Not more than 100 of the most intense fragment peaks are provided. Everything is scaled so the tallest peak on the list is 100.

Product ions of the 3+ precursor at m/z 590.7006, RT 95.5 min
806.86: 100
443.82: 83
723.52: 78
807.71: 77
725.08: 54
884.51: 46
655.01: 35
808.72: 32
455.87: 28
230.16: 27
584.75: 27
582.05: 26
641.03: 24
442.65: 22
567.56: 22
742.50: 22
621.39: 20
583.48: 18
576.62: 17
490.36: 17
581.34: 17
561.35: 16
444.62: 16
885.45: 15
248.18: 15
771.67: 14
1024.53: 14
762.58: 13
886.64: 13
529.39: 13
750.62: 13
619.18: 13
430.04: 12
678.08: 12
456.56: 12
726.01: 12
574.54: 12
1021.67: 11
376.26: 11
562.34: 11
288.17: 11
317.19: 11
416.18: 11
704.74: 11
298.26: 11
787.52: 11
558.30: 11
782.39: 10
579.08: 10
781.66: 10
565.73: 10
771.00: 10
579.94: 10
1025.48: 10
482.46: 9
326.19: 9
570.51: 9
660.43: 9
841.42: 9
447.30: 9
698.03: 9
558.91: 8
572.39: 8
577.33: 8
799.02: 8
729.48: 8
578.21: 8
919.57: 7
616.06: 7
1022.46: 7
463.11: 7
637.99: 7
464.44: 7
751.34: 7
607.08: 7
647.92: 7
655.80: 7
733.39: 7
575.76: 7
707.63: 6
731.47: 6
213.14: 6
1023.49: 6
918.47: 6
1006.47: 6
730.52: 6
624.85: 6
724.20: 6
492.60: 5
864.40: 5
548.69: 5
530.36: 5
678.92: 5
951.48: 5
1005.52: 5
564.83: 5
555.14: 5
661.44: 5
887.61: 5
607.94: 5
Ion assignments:
443.82 → b3++
884.51 → y6
641.03 → b7++
621.39 → y7++
576.62 → b6++
490.36 → y2
885.45 → y6 M+1
529.39 → b2
619.18 → y3
678.08 → y8++
376.26 → y1
416.18 → b1
787.52 → y5
698.03 → b8++
492.60 → b4++
530.36 → b2 M+1
Interpretation: [TMT6plex]-WLK[TMT6plex]PPAENK[TMT6plex]
How sure: almost certain, 99%
Other candidates: -
Theoretical neutral mass: 1769.0808 Da
Share of listed intensity explained: 21%
Backbone bonds with an ion: 7 of 8
Source protein: Tumor necrosis factor receptor superfamily member 19L (RELT, Q969Z4)
Neutral mass: 1769.080 Da
Order not fixed by the main ion series: P5-A6

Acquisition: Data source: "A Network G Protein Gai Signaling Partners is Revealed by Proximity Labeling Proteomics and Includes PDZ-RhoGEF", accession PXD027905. The sample derives from Homo sapiens. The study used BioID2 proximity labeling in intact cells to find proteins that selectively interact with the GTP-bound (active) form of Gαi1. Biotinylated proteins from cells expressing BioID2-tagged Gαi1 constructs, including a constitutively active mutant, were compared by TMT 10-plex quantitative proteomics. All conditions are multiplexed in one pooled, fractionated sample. Digested with trypsin. The instrument was Orbitrap Fusion, and the fragmentation method was CID. Fragment m/z values are accurate only to about 0.5.